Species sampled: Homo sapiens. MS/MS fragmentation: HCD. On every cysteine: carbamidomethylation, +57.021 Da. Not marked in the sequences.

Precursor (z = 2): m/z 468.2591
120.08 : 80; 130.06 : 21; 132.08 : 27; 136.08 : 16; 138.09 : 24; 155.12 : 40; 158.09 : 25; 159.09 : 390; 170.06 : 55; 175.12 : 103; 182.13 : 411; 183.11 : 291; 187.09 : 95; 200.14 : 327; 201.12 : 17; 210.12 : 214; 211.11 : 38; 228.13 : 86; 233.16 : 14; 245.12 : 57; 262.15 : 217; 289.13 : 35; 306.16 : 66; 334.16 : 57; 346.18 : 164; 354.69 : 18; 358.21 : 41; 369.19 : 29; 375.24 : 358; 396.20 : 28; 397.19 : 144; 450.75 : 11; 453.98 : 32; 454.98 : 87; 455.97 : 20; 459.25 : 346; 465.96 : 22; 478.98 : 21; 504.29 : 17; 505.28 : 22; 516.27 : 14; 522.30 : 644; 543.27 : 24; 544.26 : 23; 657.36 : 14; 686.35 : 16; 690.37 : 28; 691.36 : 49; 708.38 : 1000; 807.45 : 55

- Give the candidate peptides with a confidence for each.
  {"QVWFLSR": "99%"}

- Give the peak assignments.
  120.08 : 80 immonium F; 130.06 : 21 ?; 132.08 : 27 ?; 136.08 : 16 ?; 138.09 : 24 ?; 155.12 : 40 ?; 158.09 : 25 y1-NH3; 159.09 : 390 immonium W; 170.06 : 55 ?; 175.12 : 103 y1; 182.13 : 411 ?; 183.11 : 291 LS-H2O internal; 187.09 : 95 ?; 200.14 : 327 a2; 201.12 : 17 LS internal; 210.12 : 214 b2-H2O; 211.11 : 38 b2-NH3; 228.13 : 86 b2; 233.16 : 14 ?; 245.12 : 57 y2-NH3; 262.15 : 217 y2; 289.13 : 35 ?; 306.16 : 66 WF-CO internal; 334.16 : 57 WF internal; 346.18 : 164 y5-NH3^2; 354.69 : 18 y5^2; 358.21 : 41 y3-NH3; 369.19 : 29 ?; 375.24 : 358 y3; 396.20 : 28 b3-H2O; 397.19 : 144 b3-NH3; 450.75 : 11 ?; 453.98 : 32 ?; 454.98 : 87 ?; 455.97 : 20 ?; 459.25 : 346 p-H2O^2; 465.96 : 22 ?; 478.98 : 21 ?; 504.29 : 17 y4-H2O; 505.28 : 22 y4-NH3; 516.27 : 14 ?; 522.30 : 644 y4; 543.27 : 24 b4-H2O; 544.26 : 23 b4-NH3; 657.36 : 14 ?; 686.35 : 16 ?; 690.37 : 28 y5-H2O; 691.36 : 49 y5-NH3; 708.38 : 1000 y5; 807.45 : 55 y6

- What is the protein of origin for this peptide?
  Guanylate cyclase soluble subunit beta-1 (GUCY1B1, Q02153), residues 600 to 606.

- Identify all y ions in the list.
  y1, y2, y3, y4, y5 and y6.